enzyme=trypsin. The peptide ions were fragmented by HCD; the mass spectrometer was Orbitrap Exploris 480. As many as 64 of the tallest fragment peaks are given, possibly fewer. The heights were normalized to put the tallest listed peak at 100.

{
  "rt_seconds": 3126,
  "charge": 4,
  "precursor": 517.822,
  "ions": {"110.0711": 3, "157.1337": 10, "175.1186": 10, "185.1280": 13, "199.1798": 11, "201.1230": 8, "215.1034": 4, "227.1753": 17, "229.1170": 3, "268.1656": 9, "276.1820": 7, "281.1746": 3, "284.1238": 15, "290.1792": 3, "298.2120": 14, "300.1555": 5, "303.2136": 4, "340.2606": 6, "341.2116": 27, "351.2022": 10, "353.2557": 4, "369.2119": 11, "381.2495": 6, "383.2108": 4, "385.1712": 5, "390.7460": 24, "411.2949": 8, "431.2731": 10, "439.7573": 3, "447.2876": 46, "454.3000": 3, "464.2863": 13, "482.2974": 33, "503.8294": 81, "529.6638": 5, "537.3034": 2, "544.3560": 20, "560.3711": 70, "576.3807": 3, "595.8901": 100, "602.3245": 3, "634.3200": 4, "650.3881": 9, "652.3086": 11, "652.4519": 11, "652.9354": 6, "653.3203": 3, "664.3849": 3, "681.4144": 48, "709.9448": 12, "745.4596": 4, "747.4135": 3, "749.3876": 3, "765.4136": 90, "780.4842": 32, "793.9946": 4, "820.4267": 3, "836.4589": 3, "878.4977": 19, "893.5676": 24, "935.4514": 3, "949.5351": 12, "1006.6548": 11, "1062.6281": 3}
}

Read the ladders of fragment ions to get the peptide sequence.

Since the precursor at m/z 517.822 has charge 4+, its neutral mass is 2067.259 Da.

y ladder as read from the C-terminus, with water plus a proton (19.018) as the base:
y1 175.1186: +156.1008 = R
y2 303.2136: +128.0950 = K
y3 431.2731: +128.0595 = Q
y4 544.3560: +113.0829 = L/I
y5 681.4144: +137.0584 = H
y6 780.4842: +99.0698 = V
y7 893.5676: +113.0834 = L/I
y8 1006.6548: +113.0872 = L/I
End of the y ladder to MH+: 1061.61 = a stretch that the mass alone does not identify

b series, N-terminal residue first, counted from a proton (1.007):
b(n) 268.1656: +267.1583 = a stretch that the mass alone does not identify
b(n) 381.2495: +113.0839 = L/I
b(n) 482.2974: +101.0479 = T
b(n) 650.3881: +168.0907 = a gap, perhaps A + P
b(n) 765.4136: +115.0255 = D
b(n) 878.4977: +113.0841 = L/I
b(n) 949.5351: +71.0374 = A
b(n) 1062.6281: +113.0930 = L/I

From these steps alone: {267.1583}LT{168.0907}DLALLLVHLQKR. Read L as L or I.

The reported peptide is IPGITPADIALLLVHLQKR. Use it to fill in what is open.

IPG accounts for the 267.1583 gap (calc. 267.158).
PA accounts for the 168.0907 gap (calc. 168.090).
Its calculated mass is 2067.257 Da, and the precursor gives 2067.259.

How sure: fairly high
Alternative assignments: PIGITPADIALLLVHLQKR, very low
What each peak is for the leading candidate: [(110.0711, "imm(H)"), (157.1337, "int. IA-CO"), (175.1186, "y1"), (185.1280, "int. IA"), (199.1798, "int. LL-CO"), (201.1230, "int. DI-CO"), (227.1753, "int. LL"), (229.1170, "int. DI"), (268.1656, "b3"), (284.1238, "int. PAD"), (298.2120, "int. IAL"), (300.1555, "int. ADI"), (303.2136, "y2"), (340.2606, "int. LLL"), (341.2116, "y5^2"), (353.2557, "a4"), (369.2119, "int. PGIT"), (381.2495, "b4"), (385.1712, "int. TPAD"), (390.7460, "y6^2"), (411.2949, "int. IALL"), (431.2731, "y3"), (447.2876, "y7^2"), (454.3000, "a5"), (464.2863, "b5-H2O"), (482.2974, "b5"), (503.8294, "y8^2"), (529.6638, "y14^3"), (537.3034, "int. PGITPA"), (544.3560, "y4"), (560.3711, "y9^2"), (595.8901, "y10^2"), (650.3881, "b7"), (664.3849, "y5-NH3"), (681.4144, "y5"), (709.9448, "y12^2"), (745.4596, "y13^2"), (765.4136, "b8"), (780.4842, "y6"), (793.9946, "y14^2"), (878.4977, "b9"), (893.5676, "y7"), (949.5351, "b10"), (1006.6548, "y8"), (1062.6281, "b11")]